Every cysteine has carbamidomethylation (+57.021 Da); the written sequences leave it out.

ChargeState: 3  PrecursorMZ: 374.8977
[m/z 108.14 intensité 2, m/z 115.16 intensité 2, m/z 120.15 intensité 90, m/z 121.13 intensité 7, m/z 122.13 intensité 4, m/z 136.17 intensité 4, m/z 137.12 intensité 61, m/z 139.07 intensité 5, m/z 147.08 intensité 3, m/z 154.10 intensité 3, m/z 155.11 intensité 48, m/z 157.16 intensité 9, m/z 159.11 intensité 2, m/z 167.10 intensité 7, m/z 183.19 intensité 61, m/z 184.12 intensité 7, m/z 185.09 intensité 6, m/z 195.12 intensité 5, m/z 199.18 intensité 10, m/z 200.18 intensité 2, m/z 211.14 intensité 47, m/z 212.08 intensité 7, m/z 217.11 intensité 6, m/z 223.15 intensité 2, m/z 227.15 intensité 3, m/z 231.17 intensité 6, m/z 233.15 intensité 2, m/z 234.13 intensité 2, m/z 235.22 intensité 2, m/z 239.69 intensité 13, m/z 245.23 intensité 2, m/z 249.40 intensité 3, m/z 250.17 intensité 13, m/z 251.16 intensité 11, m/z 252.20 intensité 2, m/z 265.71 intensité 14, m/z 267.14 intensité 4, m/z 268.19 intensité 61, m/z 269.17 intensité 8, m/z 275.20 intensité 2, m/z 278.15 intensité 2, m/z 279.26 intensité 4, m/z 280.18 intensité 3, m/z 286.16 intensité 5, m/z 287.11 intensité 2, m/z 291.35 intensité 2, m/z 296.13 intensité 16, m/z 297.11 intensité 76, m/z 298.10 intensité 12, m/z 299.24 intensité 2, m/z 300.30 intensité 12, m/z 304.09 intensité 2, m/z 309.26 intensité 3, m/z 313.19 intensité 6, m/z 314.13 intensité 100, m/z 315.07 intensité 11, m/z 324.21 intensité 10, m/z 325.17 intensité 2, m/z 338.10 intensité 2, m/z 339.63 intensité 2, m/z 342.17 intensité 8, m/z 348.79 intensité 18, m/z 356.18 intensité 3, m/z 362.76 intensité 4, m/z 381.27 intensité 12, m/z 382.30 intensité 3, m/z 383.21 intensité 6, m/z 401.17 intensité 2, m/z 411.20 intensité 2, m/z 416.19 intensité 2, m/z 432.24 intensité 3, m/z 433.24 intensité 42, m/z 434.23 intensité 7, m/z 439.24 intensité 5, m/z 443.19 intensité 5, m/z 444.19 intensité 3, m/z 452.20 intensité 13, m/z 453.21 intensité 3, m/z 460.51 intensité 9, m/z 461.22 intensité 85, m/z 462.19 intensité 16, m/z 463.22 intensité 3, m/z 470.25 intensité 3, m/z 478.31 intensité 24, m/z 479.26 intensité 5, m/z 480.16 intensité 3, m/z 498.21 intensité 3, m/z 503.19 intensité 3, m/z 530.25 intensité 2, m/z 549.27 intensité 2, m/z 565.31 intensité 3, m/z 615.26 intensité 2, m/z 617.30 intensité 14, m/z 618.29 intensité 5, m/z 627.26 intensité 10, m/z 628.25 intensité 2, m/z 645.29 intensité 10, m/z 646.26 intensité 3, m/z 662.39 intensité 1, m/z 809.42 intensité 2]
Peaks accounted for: 155.11 is y1, 268.19 is y2, 381.27 is y3, 478.31 is y4, 239.69 is y4++, 565.31 is y5, 662.39 is y6, 809.42 is y7, 314.13 is b2, 461.22 is b3, 645.29 is b5, 137.12 is y1-H2O, 250.17 is y2-H2O, 296.13 is b2-H2O, 297.11 is b2-NH3, 443.19 is b3-H2O, 627.26 is b5-H2O, 286.16 is a2, 433.24 is a3, 120.15 is immonium F, 382.30 is y3 isotope, 462.19 is b3 isotope, 646.26 is b5 isotope
Candidates:
#1 FR(+10)FPSPILK(+8), probability 99%
Elemental formula: C43[13C]12H85N7[15N]6O11
Calculated monoisotopic mass: 1121.6716 Da
Intensity explained: 60%
Backbone bonds with an ion: 7 of 8
Protein's organism: Homo sapiens
Order not shown by the fragments: F1-R2

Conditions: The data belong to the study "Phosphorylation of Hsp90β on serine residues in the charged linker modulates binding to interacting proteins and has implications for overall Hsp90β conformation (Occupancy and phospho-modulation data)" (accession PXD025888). The sample was prepared from Homo sapiens. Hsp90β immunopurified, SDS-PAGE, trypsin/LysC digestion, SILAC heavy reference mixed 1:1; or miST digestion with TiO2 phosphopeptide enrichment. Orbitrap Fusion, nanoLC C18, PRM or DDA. The spectra were recorded on Orbitrap Fusion. Fragment masses are of low resolution, good to about 0.5 m/z.